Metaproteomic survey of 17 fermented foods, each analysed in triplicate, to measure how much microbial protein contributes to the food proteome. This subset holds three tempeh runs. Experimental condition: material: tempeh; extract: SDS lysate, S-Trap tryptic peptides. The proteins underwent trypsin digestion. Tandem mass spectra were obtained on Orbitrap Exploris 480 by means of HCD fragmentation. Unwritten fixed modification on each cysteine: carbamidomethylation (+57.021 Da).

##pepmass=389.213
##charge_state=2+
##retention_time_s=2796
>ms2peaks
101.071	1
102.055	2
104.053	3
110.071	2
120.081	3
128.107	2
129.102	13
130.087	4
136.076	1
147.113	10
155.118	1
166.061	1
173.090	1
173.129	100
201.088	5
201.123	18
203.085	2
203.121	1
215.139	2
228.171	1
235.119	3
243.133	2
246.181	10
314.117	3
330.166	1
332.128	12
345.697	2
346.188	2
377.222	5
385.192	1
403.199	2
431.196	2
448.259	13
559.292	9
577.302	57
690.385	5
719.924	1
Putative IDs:
- SLEAMVK (prob. 99%)
Modifications: none | Theoretical neutral mass: 776.4102 Da | Explained intensity: 93% | Cleavages seen: 6 of 6 | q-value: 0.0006
Ion assignments: 102.055 E immonium | 104.053 M immonium | 129.102 y(1)-18 | 130.087 y(1)-17 | 147.113 y(1) | 173.090 int(EA-28) | 173.129 a(2) | 201.088 int(EA) | 201.123 b(2) | 203.085 int(AM) | 215.139 int(LE-28) | 228.171 y(2)-18 | 243.133 int(LE) | 246.181 y(2) | 314.117 int(EAM-18) | 330.166 b(3) | 332.128 int(EAM) | 345.697 y(6)^2 | 377.222 y(3) | 431.196 int(EAMV) | 448.259 y(4) | 559.292 y(5)-18 | 577.302 y(5) | 690.385 y(6)